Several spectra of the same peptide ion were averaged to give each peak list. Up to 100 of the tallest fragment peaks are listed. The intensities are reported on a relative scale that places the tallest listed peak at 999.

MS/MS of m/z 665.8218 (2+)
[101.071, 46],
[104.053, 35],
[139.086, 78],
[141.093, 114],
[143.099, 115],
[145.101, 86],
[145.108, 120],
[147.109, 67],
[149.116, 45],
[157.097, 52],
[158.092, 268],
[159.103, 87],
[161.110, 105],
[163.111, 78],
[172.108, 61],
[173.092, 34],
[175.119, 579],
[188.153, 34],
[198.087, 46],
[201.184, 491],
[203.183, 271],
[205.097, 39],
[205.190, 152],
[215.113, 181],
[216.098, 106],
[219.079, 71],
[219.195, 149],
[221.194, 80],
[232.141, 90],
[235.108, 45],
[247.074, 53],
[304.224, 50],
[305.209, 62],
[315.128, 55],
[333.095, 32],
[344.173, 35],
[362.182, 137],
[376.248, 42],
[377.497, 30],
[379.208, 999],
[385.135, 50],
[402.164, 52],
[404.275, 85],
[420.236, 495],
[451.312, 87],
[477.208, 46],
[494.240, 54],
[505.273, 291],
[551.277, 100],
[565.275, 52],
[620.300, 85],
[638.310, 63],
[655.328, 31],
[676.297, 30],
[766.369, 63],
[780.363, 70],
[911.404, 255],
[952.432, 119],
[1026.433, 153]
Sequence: (+304.21)-DMSQADFGR [near certain, 99%]
PTMs: an iTRAQ 8-plex tag on the N-terminus
Theoretical neutral mass: 1329.6290 Da
Explained intensity: 57%
Annotated peaks:
| m/z | ion |
|---|---|
| 101.071 | immonium Q |
| 104.053 | immonium M |
| 158.092 | y1-NH3 |
| 175.119 | y1 |
| 198.087 | internal SQ-H2O |
| 205.097 | internal FG |
| 215.113 | y2-NH3 |
| 216.098 | internal SQ |
| 219.079 | internal MS |
| 232.141 | y2 |
| 305.209 | whole tag |
| 315.128 | internal QAD |
| 362.182 | y3-NH3 |
| 379.208 | y3 |
| 402.164 | internal SQAD |
| 420.236 | b1 |
| 477.208 | y4-NH3 |
| 494.240 | y4 |
| 551.277 | b2 |
| 565.275 | y5 |
| 620.300 | b3-H2O |
| 638.310 | b3 |
| 676.297 | y6-NH3 |
| 766.369 | b4 |
| 780.363 | y7 |
| 911.404 | y8 |
| 952.432 | b6 |

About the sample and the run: Sample from Arabidopsis thaliana. Fragmentation technique: HCD.